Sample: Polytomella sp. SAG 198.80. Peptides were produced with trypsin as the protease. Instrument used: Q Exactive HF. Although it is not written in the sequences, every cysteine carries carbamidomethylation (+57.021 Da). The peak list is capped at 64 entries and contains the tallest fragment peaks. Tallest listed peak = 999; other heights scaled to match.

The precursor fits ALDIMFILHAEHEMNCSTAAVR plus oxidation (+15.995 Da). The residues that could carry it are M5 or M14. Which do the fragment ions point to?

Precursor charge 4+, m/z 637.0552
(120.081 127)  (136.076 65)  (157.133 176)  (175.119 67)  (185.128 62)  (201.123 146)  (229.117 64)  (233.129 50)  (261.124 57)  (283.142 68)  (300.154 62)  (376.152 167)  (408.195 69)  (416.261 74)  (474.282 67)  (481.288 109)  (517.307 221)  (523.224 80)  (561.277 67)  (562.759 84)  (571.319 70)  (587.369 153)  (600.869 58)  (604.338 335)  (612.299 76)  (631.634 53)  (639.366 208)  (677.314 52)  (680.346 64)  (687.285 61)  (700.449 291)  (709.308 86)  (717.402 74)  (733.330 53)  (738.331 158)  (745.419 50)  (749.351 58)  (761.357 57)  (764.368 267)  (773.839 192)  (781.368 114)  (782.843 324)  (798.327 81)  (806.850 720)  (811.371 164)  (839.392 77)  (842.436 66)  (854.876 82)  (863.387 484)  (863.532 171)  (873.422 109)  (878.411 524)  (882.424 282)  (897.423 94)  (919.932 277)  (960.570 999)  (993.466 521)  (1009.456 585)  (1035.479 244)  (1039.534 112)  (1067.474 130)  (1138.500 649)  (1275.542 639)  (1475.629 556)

ion(s): y14(2+) at 806.850, y10 at 1138.500 and y11 at 1275.542 | fits: M5 | does not fit: M14. The answer is M5, corresponding to ALDIM[Oxidation]FILHAEHEMNCSTAAVR.

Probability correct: 0.99
What each peak is: 120.081 = Imm-F, 157.133 = a2, 175.119 = y1, 185.128 = b2, 201.123 = internal-LD-CO, 229.117 = internal-LD, 233.129 = internal-IM[Oxidation]-CO, 261.124 = internal-IM[Oxidation], 300.154 = b3, 376.152 = internal-DIM[Oxidation], 408.195 = internal-IM[Oxidation]F, 416.261 = y4, 517.307 = y5, 523.224 = internal-DIM[Oxidation]F, 604.338 = y6, 738.331 = y13(2+), 749.351 = y19(3+), 764.368 = y7, 798.327 = y14-NH3(2+), 806.850 = y14(2+), 854.876 = y15-NH3(2+), 863.387 = y15(2+), 878.411 = y8, 882.424 = b15-H2O(2+), 919.932 = y16(2+), 993.466 = y17(2+), 1009.456 = y9, 1138.500 = y10, 1275.542 = y11, 1475.629 = y13